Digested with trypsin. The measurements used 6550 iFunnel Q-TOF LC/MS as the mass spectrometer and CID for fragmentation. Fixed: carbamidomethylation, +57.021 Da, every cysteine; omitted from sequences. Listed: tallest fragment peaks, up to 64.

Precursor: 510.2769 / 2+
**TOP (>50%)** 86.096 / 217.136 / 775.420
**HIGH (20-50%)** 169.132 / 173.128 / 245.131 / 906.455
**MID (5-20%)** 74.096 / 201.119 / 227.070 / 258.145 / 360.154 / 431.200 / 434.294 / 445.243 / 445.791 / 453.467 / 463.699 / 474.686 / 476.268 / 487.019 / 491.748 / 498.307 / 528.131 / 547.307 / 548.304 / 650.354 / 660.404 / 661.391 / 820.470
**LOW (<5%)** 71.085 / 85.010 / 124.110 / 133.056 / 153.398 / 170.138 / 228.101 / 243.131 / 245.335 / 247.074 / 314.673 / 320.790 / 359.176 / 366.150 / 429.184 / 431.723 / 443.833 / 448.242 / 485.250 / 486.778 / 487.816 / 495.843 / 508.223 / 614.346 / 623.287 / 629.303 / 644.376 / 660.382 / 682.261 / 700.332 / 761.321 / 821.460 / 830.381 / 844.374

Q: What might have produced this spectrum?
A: IMDIASLEK
Estimated confidence: 0.99

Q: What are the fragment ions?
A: y4 (476.27), y5 (547.31), y6 (660.38), y7 (775.42), y8 (906.46), b2 (245.13), b3 (360.15), y2-H2O (258.15), a2 (217.14), internal LE (243.13), internal MD (247.07), L/I immonium (86.10)

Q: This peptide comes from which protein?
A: Large ribosomal subunit protein eL22 (L484_000548, W9QTY3, Morus notabilis), residues 30 to 38; it is shared, with other genes numbering 1.

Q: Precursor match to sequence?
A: We calculate m/z 510.2757, so the error is +2.3 ppm.

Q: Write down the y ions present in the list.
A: y4, y5, y6, y7 and y8.

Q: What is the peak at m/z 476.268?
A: The signal at m/z 476.268 is annotated y4: the last 4 residues (SLEK), charge 1+.